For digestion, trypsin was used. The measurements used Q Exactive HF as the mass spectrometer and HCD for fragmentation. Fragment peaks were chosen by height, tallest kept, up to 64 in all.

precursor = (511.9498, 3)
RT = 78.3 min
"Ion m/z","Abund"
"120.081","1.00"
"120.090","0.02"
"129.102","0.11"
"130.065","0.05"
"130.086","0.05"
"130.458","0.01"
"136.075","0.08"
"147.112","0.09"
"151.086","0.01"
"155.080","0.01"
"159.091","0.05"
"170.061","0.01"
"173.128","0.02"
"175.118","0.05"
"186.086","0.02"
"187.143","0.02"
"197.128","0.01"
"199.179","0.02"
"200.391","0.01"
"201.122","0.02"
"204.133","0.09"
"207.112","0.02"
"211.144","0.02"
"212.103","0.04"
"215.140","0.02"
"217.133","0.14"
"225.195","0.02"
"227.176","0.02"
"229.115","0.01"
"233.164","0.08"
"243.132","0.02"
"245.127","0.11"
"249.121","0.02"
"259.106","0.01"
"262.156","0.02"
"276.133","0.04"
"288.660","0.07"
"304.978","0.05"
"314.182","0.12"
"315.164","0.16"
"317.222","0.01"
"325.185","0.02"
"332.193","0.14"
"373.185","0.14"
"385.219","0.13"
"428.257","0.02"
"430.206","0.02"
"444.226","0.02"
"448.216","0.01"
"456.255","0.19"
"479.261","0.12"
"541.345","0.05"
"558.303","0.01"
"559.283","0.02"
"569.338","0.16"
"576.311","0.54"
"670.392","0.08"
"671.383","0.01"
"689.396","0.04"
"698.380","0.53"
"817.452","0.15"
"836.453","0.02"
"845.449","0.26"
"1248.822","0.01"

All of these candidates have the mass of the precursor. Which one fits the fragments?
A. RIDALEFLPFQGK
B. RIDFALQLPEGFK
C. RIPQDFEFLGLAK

Option: A; peptide: RIDALEFLPFQGK. b and y ions matched: 12 for A, 2 for B and 1 for C.

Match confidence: confident
Identified fragments: 147.112 = y1+, 204.133 = y2+, 332.193 = y3+, 479.261 = y4+, 576.311 = y5+, 288.660 = y5++, 689.396 = y6+, 385.219 = b3+, 456.255 = b4+, 569.338 = b5+, 698.380 = b6+, 845.449 = b7+, 129.102 = y1-H2O+, 130.086 = y1-NH3+, 314.182 = y3-H2O+, 315.164 = y3-NH3+, 559.283 = y5-NH3+, 428.257 = a4+, 541.345 = a5+, 817.452 = a7+, 186.086 = internal QG, 211.144 = internal LP, 215.140 = internal LE-CO, 217.133 = internal PF-CO, 243.132 = internal LE, 245.127 = internal PF, 276.133 = internal FQ, 373.185 = internal PFQ, 430.206 = internal PFQG, 120.081 = Imm-F